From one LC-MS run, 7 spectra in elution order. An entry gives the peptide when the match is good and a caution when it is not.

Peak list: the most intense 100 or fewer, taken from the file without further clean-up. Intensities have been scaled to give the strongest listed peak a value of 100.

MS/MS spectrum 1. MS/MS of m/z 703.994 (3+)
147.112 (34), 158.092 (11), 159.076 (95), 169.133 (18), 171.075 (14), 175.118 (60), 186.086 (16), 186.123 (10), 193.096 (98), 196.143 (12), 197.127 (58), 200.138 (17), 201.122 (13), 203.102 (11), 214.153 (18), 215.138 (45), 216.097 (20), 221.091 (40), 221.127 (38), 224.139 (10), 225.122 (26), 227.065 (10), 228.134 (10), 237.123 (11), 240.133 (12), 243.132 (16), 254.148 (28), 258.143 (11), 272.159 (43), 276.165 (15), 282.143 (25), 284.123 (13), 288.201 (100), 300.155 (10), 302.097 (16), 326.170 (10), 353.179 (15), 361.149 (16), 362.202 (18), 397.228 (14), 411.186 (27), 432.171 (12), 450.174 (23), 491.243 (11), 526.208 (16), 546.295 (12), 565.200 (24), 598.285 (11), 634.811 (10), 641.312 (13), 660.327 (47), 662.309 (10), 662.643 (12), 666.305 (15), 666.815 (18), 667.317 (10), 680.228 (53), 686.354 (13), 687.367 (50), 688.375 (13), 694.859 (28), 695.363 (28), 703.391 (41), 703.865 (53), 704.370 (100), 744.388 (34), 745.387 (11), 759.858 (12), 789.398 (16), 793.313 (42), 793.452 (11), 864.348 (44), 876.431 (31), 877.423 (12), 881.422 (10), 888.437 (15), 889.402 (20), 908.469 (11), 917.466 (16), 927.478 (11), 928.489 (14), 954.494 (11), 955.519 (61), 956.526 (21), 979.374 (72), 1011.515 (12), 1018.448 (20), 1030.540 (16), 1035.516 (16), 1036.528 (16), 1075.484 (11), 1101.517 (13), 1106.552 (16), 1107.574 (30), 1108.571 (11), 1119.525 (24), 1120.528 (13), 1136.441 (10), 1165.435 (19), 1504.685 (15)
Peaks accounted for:
y_1 +K 147.112
y_3 +SQ 362.202
y_4 +E 491.243
y_6 +PV 687.367
y_8 +SN 888.437
y_9 +F 1035.516
y_13 1504.685
b_2 +GY 221.091
b_9 889.402
y_2-NH3 258.143
y_4-H2O++ 237.123
a_2 193.096
y_6 13C 688.375
y_9 13C 1036.528
Peptide: GYADAKPDAE(+57.02)FSNPVESQK - 65%; else GYADAKPDAEFSNPVE(+57.02)SQK - 5%

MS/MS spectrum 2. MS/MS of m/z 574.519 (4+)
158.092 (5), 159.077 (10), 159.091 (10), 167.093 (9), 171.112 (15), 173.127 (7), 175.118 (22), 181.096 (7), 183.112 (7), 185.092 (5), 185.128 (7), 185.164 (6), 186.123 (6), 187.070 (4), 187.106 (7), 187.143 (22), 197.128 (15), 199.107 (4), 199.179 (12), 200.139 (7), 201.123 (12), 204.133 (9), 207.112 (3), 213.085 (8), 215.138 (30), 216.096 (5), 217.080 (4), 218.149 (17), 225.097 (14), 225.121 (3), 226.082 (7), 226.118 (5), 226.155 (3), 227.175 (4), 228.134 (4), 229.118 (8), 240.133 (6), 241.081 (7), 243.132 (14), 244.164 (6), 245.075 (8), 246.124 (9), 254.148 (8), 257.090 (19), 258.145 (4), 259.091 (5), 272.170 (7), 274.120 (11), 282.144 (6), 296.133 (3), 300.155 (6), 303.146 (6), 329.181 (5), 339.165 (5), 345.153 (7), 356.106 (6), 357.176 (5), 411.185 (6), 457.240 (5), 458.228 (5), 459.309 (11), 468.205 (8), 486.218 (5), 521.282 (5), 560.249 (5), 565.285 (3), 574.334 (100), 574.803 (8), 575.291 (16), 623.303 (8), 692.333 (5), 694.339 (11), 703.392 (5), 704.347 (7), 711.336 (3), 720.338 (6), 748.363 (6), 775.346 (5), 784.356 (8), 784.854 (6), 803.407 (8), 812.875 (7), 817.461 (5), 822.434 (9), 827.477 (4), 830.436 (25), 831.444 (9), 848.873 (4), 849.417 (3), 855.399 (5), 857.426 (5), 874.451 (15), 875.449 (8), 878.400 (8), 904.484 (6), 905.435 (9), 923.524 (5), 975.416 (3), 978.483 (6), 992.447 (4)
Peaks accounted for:
y_2 +AK 218.149
y_5 +FEE 623.303
y_6 +A 694.339
y_7 +K 822.434
y_13++ 784.356
y_14++ +E 848.873
b_3 +E(+57.02)GL 357.176
b_4 +E 486.218
y_2-H2O 200.139
y_2-NH3 201.123
y_4-H2O 458.228
y_5-H2O++ 303.146
y_13-H2O++ 775.346
b_2-H2O 226.082
b_3-H2O 339.165
b_4-H2O 468.205
a_1 159.077
a_2 216.096
a_3 329.181
int GLE-H2O 282.144
int GLE 300.155
y_13++ 13C 784.854
Peptide: E(+57.02)GLEIEEDEDEKKAFEEAK - 35%; else EGLE(+57.02)IEEDEDEKKAFEEAK - 15%; else (+57.02)-EGLEIEEDEDEKKAFEEAK - 15%

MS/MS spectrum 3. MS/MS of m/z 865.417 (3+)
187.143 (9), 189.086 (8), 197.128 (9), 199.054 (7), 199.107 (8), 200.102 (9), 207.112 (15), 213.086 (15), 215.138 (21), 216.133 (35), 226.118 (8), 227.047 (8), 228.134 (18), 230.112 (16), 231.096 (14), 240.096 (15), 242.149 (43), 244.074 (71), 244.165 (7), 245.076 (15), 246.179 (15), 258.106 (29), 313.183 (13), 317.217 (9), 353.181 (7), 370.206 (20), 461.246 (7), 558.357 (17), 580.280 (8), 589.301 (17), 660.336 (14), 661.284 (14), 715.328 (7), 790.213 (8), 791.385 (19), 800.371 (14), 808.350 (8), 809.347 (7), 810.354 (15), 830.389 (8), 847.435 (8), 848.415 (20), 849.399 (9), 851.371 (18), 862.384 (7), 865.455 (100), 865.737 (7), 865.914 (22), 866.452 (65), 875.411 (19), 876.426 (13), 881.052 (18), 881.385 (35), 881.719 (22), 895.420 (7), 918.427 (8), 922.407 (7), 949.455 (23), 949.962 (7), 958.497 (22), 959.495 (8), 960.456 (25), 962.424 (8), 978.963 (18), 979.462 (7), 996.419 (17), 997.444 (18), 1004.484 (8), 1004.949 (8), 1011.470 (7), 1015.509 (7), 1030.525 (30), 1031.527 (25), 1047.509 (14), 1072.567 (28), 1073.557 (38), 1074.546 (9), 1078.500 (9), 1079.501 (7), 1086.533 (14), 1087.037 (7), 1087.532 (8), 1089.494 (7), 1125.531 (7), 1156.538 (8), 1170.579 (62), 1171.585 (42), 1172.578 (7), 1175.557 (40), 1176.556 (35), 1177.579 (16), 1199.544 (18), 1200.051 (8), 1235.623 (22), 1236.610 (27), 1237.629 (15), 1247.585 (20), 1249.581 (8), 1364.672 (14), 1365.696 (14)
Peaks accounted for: nothing assigned
Peptide: no reliable match

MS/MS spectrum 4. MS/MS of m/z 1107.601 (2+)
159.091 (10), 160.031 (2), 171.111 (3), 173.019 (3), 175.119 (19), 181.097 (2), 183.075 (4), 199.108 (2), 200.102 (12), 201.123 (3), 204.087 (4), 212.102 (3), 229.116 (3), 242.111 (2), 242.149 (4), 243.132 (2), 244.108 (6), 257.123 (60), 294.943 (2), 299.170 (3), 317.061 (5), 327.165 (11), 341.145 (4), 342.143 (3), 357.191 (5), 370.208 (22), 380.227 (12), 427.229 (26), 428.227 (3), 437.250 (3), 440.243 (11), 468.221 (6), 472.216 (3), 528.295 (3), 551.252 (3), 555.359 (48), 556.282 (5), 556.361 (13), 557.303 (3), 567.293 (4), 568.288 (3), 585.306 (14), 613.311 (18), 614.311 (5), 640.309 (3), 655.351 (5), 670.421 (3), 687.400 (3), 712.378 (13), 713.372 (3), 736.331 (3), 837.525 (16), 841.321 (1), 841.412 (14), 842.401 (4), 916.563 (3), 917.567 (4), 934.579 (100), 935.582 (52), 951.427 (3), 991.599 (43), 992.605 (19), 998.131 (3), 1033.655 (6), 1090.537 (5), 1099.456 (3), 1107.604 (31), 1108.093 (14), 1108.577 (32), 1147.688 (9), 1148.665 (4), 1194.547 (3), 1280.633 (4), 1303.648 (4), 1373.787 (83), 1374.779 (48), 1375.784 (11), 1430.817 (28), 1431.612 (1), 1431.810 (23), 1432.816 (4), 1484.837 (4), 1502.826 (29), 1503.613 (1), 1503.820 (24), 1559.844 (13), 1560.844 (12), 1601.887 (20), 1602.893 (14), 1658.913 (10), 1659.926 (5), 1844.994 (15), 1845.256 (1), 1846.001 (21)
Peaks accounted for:
y_1 +R 175.119
y_5 555.359
y_8 +PGK 837.525
y_9 +P 934.579
y_10 +V 1033.655
y_11 +N 1147.688
y_13 +PE 1373.787
y_13++ 687.400
y_14 +E 1502.826
y_15 +V 1601.887
y_17 +GW 1844.994
b_2 +(+57.02)-AQ 257.123
b_3 +I 370.208
b_4 +G 427.229
b_5 +W 613.311
b_6 +V 712.378
b_7 +E 841.412
b_11 1280.633
y_9-NH3 917.567
y_14-H2O 1484.837
precursor++ 1107.604
int IG 171.111
int VE-CO 201.123
int VE 229.116
int QI 242.149
int GW 244.108
int QIG 299.170
int PEN 341.145
int IGW 357.191
int PPGK 380.227
int PGKPG 437.250
int GWVE 472.216
Imm-W 159.091
y_5 13C 556.361
b_5 13C 614.311
y_9 13C 935.582
y_13 13C 1374.779
y_13 13C2 1375.784
y_14 13C 1503.820
y_15 13C 1602.893
y_17 13C 1846.001
Peptide: (+57.02)-AQIGWVEPENVPPGKPGLLR - 75%

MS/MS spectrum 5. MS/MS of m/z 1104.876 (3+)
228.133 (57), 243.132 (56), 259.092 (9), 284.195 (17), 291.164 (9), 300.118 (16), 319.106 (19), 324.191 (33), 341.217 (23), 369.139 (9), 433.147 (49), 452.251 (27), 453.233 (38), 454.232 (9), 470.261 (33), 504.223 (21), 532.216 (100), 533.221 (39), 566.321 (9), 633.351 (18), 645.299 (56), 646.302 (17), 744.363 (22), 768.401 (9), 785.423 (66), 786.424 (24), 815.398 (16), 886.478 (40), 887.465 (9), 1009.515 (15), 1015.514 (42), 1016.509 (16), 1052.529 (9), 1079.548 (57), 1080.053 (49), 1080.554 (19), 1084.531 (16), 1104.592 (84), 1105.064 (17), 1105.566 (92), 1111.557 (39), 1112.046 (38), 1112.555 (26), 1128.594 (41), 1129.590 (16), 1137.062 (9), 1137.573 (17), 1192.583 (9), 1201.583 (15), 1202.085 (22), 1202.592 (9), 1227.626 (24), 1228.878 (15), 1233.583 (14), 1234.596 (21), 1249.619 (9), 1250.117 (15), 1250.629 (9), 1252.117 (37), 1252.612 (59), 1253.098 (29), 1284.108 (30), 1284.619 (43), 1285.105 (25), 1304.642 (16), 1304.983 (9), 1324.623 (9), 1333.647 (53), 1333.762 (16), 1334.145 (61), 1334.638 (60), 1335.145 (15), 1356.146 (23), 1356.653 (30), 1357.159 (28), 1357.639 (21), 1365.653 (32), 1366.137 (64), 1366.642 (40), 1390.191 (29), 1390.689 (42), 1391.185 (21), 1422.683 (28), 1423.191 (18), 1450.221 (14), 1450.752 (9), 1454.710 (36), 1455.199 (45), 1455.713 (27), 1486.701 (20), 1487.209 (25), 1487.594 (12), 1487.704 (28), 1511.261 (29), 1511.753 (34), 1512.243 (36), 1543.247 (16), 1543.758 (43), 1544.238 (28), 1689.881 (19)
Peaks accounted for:
y_8 785.423
y_9 +T 886.478
y_10 +E 1015.514
y_11 +I 1128.594
y_16 1689.881
y_18++ +D(+57.02)R 1009.515
y_20++ +GM(+15.99) 1111.557
y_22++ +ED 1233.583
y_23++ +T 1284.108
y_24++ +Y 1365.653
y_26++ +EL 1486.701
y_27++ +I 1543.247
b_2 +QV 228.133
b_3 +I 341.217
b_4 +E 470.261
y_8-NH3 768.401
y_20-CH4SO++ 1079.548
y_22-CH4SO++ 1201.583
y_23-CH4SO++ 1252.117
y_24-CH4SO++ 1333.647
y_26-CH4SO++ 1454.710
b_3-NH3 324.191
b_4-H2O 452.251
b_4-NH3 453.233
b_5-NH3 566.321
int AVI 284.195
y_8 13C 786.424
y_10 13C 1016.509
y_20-CH4SO++ 13C 1080.053
y_20-CH4SO++ 13C2 1080.554
y_11 13C 1129.590
y_22-CH4SO++ 13C 1202.085
y_22-CH4SO++ 13C2 1202.592
y_23-CH4SO++ 13C 1252.612
y_23++ 13C 1284.619
y_24-CH4SO++ 13C 1334.145
y_24-CH4SO++ 13C2 1334.638
y_24-CH4SO++ 13C3 1335.145
y_26++ 13C 1487.209
y_26++ 13C2 1487.704
y_27++ 13C 1543.758
Peptide: QVIELYTEDGM(+15.99)D(+57.02)RPFFAVIETPGSGNVVR - 70%

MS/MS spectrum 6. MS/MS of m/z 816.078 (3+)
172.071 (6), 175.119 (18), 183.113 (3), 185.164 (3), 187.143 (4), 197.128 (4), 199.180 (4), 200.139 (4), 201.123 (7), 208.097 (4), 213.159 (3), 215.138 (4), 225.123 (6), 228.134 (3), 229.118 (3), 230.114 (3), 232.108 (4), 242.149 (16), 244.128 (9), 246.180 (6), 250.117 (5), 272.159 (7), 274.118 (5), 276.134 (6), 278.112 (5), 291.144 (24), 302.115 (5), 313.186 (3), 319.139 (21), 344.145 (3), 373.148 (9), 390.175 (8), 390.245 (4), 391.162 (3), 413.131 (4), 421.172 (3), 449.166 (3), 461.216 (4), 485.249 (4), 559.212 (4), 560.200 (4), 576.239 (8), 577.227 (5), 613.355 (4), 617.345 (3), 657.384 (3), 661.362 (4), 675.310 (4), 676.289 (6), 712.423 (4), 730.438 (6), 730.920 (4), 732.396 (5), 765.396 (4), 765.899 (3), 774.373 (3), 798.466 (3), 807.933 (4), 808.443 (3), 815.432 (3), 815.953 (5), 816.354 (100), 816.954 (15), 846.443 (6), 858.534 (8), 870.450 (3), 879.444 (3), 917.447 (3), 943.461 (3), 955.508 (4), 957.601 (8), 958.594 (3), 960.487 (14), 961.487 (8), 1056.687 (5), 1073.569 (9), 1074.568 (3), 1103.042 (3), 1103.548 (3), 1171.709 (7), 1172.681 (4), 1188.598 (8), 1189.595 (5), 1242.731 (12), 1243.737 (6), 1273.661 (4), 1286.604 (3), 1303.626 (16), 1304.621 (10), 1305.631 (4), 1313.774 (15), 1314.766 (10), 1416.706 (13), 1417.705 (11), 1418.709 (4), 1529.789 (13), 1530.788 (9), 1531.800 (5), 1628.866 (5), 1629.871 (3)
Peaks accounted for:
y_1 +R 175.119
y_3 +SK 390.245
y_5 +D(+57.02)V 661.362
y_6 +A 732.396
y_7 +N 846.443
y_8 +N 960.487
y_9 +I 1073.569
y_10 +D 1188.598
y_11 +D 1303.626
y_12 +L 1416.706
y_13 +L 1529.789
y_13++ 765.396
y_14 +V 1628.866
y_19++ 1103.042
b_2 +IQ 242.149
b_3 +A 313.186
b_8 917.447
y_8-NH3 943.461
y_11-NH3 1286.604
y_15-NH3++ 870.450
b_2-NH3 225.123
int LDD 344.145
int DFQ 391.162
int ADDF 449.166
y_13++ 13C 765.899
y_8 13C 961.487
y_9 13C 1074.568
y_19++ 13C 1103.548
y_10 13C 1189.595
y_11 13C 1304.621
y_11 13C2 1305.631
y_12 13C 1417.705
y_12 13C2 1418.709
y_13 13C 1530.788
y_13 13C2 1531.800
y_14 13C 1629.871
Peptide: IQADDFQVLLDDINNAD(+57.02)VSKR - 70%

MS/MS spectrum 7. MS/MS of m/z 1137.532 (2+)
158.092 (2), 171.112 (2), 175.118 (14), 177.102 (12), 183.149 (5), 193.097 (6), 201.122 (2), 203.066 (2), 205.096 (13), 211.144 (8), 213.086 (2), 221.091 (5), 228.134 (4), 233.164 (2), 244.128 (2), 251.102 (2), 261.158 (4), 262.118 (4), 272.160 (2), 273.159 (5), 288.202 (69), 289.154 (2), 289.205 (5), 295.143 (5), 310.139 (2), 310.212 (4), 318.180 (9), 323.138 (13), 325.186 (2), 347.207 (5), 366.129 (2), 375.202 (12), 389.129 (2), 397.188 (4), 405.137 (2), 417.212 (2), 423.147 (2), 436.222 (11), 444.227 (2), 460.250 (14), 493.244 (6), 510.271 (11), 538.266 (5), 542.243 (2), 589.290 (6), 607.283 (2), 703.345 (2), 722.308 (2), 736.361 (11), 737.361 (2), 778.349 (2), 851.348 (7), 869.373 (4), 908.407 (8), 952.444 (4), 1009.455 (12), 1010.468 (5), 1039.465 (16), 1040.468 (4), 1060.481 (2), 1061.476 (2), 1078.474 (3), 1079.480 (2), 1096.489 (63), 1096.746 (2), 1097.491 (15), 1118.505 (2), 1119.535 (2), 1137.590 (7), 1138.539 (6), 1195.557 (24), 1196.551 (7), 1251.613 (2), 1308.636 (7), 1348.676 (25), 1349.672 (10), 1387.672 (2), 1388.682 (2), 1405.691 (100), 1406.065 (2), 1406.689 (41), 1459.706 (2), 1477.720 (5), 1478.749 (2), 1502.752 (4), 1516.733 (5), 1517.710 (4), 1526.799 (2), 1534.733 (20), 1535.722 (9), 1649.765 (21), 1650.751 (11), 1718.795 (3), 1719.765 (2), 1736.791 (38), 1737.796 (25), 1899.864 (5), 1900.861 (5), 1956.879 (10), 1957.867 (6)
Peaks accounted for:
y_1 +R 175.118
y_2 +L 288.202
y_4 +GD 460.250
y_5 +E 589.290
y_6 +F 736.361
y_7 +D(+57.02) 908.407
y_8 +T 1009.455
y_9 +S 1096.489
y_10 +V 1195.557
y_11 +L 1308.636
y_12 +P 1405.691
y_12++ 703.345
y_13 +E 1534.733
y_14 +D 1649.765
y_15 +S 1736.791
y_16 +Y 1899.864
y_17 +G 1956.879
b_2 +GF 205.096
b_3 +L 318.180
b_4 +G 375.202
b_5 +Y 538.266
b_8 +SDE 869.373
y_1-NH3 158.092
y_9-H2O 1078.474
y_12-H2O 1387.672
y_13-H2O 1516.733
y_13-NH3 1517.710
y_15-H2O 1718.795
y_15-NH3 1719.765
b_6-H2O 607.283
b_7-H2O 722.308
b_8-H2O 851.348
a_2 177.102
a_4 347.207
a_5 510.271
int LG 171.112
int PL-CO 183.149
int GY-CO 193.097
int SD 203.066
int PL 211.144
int GY 221.091
int FL-CO 233.164
int YS 251.102
int FL 261.158
int PLV 310.212
int YSD 366.129
int GYSD 423.147
y_2 13C 289.205
y_6 13C 737.361
y_9-H2O 13C 1079.480
y_9 13C 1097.491
y_10 13C 1196.551
y_12-H2O 13C 1388.682
y_12 13C 1406.689
y_15 13C 1737.796
y_16 13C 1900.861
y_17 13C 1957.867
Peptide: GFLGYSDEPLVSTD(+57.02)FEGDLR - 90%

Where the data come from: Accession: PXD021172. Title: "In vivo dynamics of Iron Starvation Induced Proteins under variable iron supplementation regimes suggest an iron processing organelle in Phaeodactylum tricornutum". Source organism: Phaeodactylum tricornutum. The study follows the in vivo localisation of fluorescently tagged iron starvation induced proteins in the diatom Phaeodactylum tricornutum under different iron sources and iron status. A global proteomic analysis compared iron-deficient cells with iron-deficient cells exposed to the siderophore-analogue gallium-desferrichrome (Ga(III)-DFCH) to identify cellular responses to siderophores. Recorded for this sample: material: cells. The proteins underwent trypsin digestion. Acquisition was done on Q Exactive Plus.